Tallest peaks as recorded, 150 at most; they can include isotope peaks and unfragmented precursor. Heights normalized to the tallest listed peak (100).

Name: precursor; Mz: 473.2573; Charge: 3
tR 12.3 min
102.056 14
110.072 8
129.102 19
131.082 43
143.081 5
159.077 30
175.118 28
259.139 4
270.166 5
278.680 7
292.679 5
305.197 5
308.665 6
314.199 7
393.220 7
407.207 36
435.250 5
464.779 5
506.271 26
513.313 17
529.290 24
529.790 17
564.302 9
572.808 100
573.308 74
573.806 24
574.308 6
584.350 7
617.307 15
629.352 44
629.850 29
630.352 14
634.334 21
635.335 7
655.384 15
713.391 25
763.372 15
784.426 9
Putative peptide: RKVEAAEQVMTR
Confidence: near certain, 99%
Theoretical neutral mass: 1416.7507 Da
Error: -0.5 ppm
Backbone bonds with an ion: 7 of 11
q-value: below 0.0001
Protein match: ABC transporter ATP-binding protein (CCNA_01769, A0A0H3C913)
Protein positions: 552-563
Residues whose order the peaks leave open: R1-E4, M10-T11
Peak labels:
102.06 E immonium
175.12 y1
259.14 y2-17
292.68 b5^2
308.67 y5-18^2
407.21 y3
506.27 y4
513.31 b4
584.35 b5
617.31 y5-17
634.33 y5
635.34 y5 isotope
655.38 b6
763.37 y6
784.43 b7

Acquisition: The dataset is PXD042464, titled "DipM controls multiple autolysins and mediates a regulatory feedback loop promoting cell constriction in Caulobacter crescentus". Taxonomy: Caulobacter vibrioides. Sample details: strain: NA1000 derivative; material: cells; extract: anti-FLAG co-immunoprecipitation after formaldehyde crosslinking. The peptides result from digestion with trypsin. Spectra were recorded on Q Exactive Plus using HCD fragmentation.